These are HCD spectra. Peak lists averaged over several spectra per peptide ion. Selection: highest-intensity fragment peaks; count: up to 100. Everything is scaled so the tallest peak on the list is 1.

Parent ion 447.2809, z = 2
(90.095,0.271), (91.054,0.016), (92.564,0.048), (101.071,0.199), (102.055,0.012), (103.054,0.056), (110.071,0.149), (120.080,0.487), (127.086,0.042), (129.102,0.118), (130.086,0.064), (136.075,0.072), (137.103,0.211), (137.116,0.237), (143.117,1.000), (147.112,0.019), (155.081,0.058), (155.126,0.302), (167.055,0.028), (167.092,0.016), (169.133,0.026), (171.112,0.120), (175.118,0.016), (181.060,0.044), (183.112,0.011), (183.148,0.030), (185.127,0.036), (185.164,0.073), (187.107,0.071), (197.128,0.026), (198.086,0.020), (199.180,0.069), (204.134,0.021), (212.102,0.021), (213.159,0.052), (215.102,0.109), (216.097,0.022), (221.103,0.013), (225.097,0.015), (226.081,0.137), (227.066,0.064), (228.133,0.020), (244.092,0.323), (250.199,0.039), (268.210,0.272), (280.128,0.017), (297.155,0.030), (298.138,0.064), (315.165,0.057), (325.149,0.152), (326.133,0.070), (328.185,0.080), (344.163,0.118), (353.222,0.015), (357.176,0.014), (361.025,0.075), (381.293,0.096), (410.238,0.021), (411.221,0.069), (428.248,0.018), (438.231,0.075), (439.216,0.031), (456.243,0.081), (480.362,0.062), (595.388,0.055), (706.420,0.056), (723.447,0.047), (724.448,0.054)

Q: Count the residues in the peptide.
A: Peptide length = 8 residues.

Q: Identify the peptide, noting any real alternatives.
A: AVQDVILK(+8.01), probability 99%

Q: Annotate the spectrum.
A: immonium Q (101.071) | y1-H2O+ (137.116) | a2+ (143.117) | y1+ (155.126) | b2+ (171.112) | y2-H2O+ (250.199) | y2+ (268.210) | internal-DVI (328.185) | y6-H2O++ (353.222) | y3+ (381.293) | internal-QDVI (456.243) | y4+ (480.362) | y5+ (595.388) | y6-NH3+ (706.420) | y6+ (723.447)

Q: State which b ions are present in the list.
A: b2.

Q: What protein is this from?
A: Bifunctional aldehyde-alcohol dehydrogenase AdhE (adhE, P0A9Q7), residues 281 to 288.

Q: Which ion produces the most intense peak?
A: What appears at m/z 143.117 is a2+, namely the first 2 residues (AV), charge 1+, minus CO.

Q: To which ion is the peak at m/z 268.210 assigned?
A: The identity of the m/z 268.210 peak is y2+: the last 2 residues (LK), charge 1+.